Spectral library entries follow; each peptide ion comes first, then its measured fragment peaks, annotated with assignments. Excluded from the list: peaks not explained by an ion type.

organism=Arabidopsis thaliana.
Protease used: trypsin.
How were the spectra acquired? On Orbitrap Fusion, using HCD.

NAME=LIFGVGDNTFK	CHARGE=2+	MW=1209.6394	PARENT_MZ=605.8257
mass/charge abundance   Annotation
===================================
86.096      0.484       immonium L/I
120.081     0.321       immonium F
129.102     0.059       y1-18
147.113     0.048       y1
199.180     1.000       a2
205.097     0.105       int FG
227.175     0.316       b2
294.181     0.060       y2
388.145     0.035       int GDNT
395.229     0.042       y3
509.272     0.111       y4
624.303     0.035       y5
681.319     0.294       y6
780.385     0.107       y7
837.407     0.218       y8
967.461     0.062       y9-17
984.475     0.229       y9
Est. probability: 99%

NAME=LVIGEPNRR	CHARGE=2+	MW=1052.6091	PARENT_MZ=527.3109
mass/charge abundance   Annotation
===================================
86.096      0.741       immonium L/I
112.087     0.095       immonium R-17
175.119     0.474       y1
185.165     1.000       a2
213.160     0.679       b2
271.662     0.405       y4^2+
300.156     0.139       int IGE
364.695     0.138       y6^2+
412.723     0.157       y7-17^2+
421.236     0.733       y7^2+
470.768     0.370       y8^2+
518.307     0.094       prec-18^2+
518.802     0.076       prec-17^2+
525.287     0.326       y4-17
542.315     0.334       y4
654.332     0.086       y5-17
711.352     0.554       y6-17
728.378     0.302       y6
824.435     0.494       y7-17
841.461     0.306       y7
879.507     0.113       b8
923.496     0.074       y8-17
Est. probability: 99%

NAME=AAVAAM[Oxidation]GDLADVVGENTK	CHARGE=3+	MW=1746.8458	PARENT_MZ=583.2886
mass/charge abundance   Annotation
===================================
104.052     0.101       immonium M
143.081     0.106       b2
242.150     0.174       b3
248.160     0.133       y2
313.186     0.095       b4
324.172     0.107       y6^2+
362.203     0.186       y3
491.246     0.097       y4
531.255     0.144       b6
548.267     1.000       y5
647.335     0.700       y6
703.306     0.155       b8
746.398     0.114       y7
816.390     0.108       b9
823.430     0.572       b10-64
861.421     0.201       y8
862.428     0.205       y8 M+1
1002.450    0.134       b11
Est. probability: 99%

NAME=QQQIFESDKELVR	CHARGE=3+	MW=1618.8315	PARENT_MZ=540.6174
mass/charge abundance   Annotation
===================================
101.071     0.371       a1
120.080     0.984       immonium F
175.119     0.642       y1
239.113     0.323       b2-18
240.098     1.000       b2-17
249.123     0.339       int FE-28
277.119     0.437       int FE
367.175     0.445       b3-18
368.158     0.858       b3-17
387.272     0.590       y3
423.739     0.425       y7^2+
516.315     0.802       y4
553.287     0.345       y9-17^2+
561.794     0.920       y9^2+
644.406     0.523       y5
759.432     0.365       y6
846.468     0.492       y7
975.505     0.373       y8
Est. probability: 99%

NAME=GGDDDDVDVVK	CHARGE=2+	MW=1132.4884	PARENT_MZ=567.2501
mass/charge abundance   Annotation
===================================
84.082      0.125       immonium K-17
87.056      0.286       a2
88.040      0.208       immonium D
115.052     0.568       b2
129.103     0.123       y1-18
130.088     0.211       y1-17
147.115     0.618       y1
203.068     0.226       int DD-28
215.105     0.170       int DV
230.081     0.594       b3
231.065     0.279       int DD
246.185     0.599       y2
288.087     0.212       int GDD
314.174     0.131       int VDV
330.135     0.165       int DDV
345.107     0.135       b4
345.255     0.284       y3
429.204     0.156       int DVDV
445.164     0.173       int DDDV
460.286     0.482       y4
557.154     0.128       b6-18
559.354     0.473       y5
674.385     0.567       y6
789.414     1.000       y7
886.439     0.112       y8-18
904.441     0.567       y8
1019.457    0.220       y9
Est. probability: 99%